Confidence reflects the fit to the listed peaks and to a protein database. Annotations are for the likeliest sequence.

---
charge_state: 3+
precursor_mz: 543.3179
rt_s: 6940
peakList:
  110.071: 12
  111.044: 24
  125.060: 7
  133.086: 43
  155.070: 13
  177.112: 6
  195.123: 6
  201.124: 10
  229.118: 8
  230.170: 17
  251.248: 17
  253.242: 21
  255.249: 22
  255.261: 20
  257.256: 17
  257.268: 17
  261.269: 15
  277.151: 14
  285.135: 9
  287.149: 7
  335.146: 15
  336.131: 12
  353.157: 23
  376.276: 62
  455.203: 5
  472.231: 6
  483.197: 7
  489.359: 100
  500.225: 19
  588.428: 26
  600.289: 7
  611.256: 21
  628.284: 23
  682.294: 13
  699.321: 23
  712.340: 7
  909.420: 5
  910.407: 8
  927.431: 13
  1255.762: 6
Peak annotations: 376.28 = y1, 489.36 = y2, 588.43 = y3, 353.16 = b3, 500.23 = b4, 628.28 = b5, 699.32 = b6, 927.43 = b8, 335.15 = b3-H2O, 336.13 = b3-NH3, 483.20 = b4-NH3, 611.26 = b5-NH3, 682.29 = b6-NH3, 909.42 = b8-H2O, 910.41 = b8-NH3, 472.23 = a4, 600.29 = a5, 201.12 = int. ID-CO, 229.12 = int. ID, 285.14 = int. HF, 110.07 = immonium H, 230.17 = cleaved tag
Ranking: {"QSHFQAIDLVLK[+229.1629]": 0.99}
Precursor mass error: +1.4 ppm
Explained intensity: 62%
Cleavages seen: 8 of 11
Measured neutral mass: 1626.932 Da

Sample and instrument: Sample from Cyprinodon variegatus. Recorded for this sample: run type: fraction series; material: liver; sex: male; TMT mix: 5 ethinyl estradiol 100 ng/L pools and 5 solvent control (DMSO) pools; time: 7 days exposure. Protein digestion was performed with trypsin. Acquisition was done on LTQ Orbitrap Elite.